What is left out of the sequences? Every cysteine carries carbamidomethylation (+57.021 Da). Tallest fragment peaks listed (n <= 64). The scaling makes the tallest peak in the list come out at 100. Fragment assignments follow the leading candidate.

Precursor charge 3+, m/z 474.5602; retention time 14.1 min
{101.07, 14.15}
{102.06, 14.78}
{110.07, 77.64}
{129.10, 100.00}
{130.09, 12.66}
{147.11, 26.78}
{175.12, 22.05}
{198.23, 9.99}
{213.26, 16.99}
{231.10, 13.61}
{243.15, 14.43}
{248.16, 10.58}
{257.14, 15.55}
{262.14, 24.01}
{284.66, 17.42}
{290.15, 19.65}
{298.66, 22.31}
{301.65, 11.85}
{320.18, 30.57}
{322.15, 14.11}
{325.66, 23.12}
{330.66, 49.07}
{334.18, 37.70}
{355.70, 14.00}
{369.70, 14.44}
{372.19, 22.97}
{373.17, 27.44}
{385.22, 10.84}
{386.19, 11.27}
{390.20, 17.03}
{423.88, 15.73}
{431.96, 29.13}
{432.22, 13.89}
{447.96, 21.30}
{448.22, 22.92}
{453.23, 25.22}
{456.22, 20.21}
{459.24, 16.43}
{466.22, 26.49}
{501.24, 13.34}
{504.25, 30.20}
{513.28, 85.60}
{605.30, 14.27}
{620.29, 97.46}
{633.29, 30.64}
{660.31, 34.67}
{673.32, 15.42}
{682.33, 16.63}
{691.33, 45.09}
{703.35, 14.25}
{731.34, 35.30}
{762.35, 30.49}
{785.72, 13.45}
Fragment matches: 147.11 (y1), 262.14 (y2), 390.20 (y3), 620.29 (y5), 691.33 (y6), 762.35 (y7), 385.22 (b3), 513.28 (b4), 257.14 (b4^2), 660.31 (b5), 330.66 (b5^2), 731.34 (b6), 129.10 (y1-18), 130.09 (y1-17), 372.19 (y3-18), 373.17 (y3-17), 501.24 (y4-18), 673.32 (y6-18), 322.15 (b5-17^2), 703.35 (a6), 453.23 (precursor-64^3), 231.10 (internal-TE), 101.07 (Imm-Q), 102.06 (Imm-E)
Plausible peptides:
#1 IRDQM[Oxidation]AATEQDK - 99%
Modifications: oxidation on M5
Theoretical neutral mass: 1420.6616 Da
Precursor mass error: -2.0 ppm
Explained intensity: 55%
Backbone bonds with an ion: 8 of 11
Taxon: Mus musculus
Observed mass: 1420.659 Da
Residues whose order the peaks leave open: I1-D3, T8-E9

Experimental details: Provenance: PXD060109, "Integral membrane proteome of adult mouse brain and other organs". Organism(s): Mus musculus. Conditions of this sample: genotype: wild type; material: skeletal muscle; extract: integral membrane fraction (carbonate-extracted); time: adult. Protease: trypsin.